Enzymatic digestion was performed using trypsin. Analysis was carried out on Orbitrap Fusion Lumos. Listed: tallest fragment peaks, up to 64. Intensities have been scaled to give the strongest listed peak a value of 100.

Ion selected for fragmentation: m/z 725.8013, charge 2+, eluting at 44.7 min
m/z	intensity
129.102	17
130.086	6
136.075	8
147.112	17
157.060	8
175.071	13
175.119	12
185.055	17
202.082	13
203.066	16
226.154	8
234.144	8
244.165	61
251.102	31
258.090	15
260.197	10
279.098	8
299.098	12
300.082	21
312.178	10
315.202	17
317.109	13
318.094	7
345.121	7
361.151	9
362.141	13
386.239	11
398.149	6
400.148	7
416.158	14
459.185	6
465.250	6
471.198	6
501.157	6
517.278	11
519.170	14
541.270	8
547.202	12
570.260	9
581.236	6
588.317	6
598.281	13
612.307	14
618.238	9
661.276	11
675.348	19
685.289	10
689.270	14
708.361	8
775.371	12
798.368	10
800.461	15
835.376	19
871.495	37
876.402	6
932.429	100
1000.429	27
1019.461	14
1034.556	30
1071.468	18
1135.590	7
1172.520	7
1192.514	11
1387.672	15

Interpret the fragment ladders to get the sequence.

For precursor m/z 725.8013 and charge 2+: neutral mass 1449.588 Da.

Series: y; read from: C-terminus; start: water plus a proton (19.018):
y1 147.112: +128.094 = K
y2 244.165: +97.053 = P
y3 315.202: +71.037 = A
y4 386.239: +71.037 = A
y5 517.278: +131.039 = M
y6 588.317: +71.039 = A
y7 675.348: +87.031 = S
y8 835.376: +160.028 = C(+57.02)
y9 932.429: +97.053 = P
y10 1019.461: +87.032 = S
From the last y ion to the whole peptide (MH+): 431.13 = a stretch that the mass alone does not identify

b ladder as read from the N-terminus, with a proton (1.007) as the base:
b2 203.066: +202.059 = a gap, perhaps A + M, or D + S
b3 318.094: +115.028 = D
b5 519.170: +201.076 = a gap, perhaps N + S

From b 318.094, y 1019.461 and the neutral mass: 114.05 = N

That gives [gap 202.059]DNSPC(cam)SAMAAPK; these steps do not settle the rest.

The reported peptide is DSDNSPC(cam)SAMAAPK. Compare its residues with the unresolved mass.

202.059 Da is DS, whose residues add up to 202.059.
The whole peptide comes to 1449.586 Da, against 1449.588 measured.

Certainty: firm, 99%
What each peak is: 129.102 = y1-H2O; 130.086 = y1-NH3; 147.112 = y1; 175.071 = a2; 185.055 = b2-H2O; 202.082 = int. NS; 203.066 = b2; 226.154 = y2-H2O; 244.165 = y2; 258.090 = int. PC(cam); 299.098 = int. SDN-H2O; 300.082 = b3-H2O; 315.202 = y3; 317.109 = int. SDN; 318.094 = b3; 345.121 = int. SPC(cam); 361.151 = int. SAMA; 386.239 = y4; 416.158 = int. PC(cam)SA; 501.157 = b5-H2O; 517.278 = y5; 519.170 = b5; 547.202 = int. PC(cam)SAM; 588.317 = y6; 618.238 = int. PC(cam)SAMA; 675.348 = y7; 835.376 = y8; 932.429 = y9; 1019.461 = y10